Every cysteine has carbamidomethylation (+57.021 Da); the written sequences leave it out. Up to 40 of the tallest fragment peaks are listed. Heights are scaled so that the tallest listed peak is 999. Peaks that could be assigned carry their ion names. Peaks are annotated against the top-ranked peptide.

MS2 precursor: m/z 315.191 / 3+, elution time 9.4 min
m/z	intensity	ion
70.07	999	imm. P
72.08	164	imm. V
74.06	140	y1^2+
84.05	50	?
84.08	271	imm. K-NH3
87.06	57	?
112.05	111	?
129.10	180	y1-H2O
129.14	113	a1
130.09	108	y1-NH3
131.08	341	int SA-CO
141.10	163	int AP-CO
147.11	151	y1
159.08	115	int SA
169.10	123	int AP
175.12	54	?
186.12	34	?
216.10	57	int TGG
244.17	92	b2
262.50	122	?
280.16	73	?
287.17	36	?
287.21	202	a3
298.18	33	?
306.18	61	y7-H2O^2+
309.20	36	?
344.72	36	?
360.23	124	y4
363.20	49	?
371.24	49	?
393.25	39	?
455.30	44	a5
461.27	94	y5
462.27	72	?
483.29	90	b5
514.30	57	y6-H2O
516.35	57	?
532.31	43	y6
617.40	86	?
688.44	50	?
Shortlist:
1. K[+28.0313]SAPATGGVK: 0.70
2. [+28.0313]-KSAPATGGVK: 0.10
Same sequence; the site is what is uncertain.
Neutral mass: 942.551 Da

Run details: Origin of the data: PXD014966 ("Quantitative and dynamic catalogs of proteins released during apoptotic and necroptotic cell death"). The sample was taken from Homo sapiens. Conditions of this sample: time: 3 h; method: label-free. Digestion of the proteins employed trypsin. Fragmented by HCD.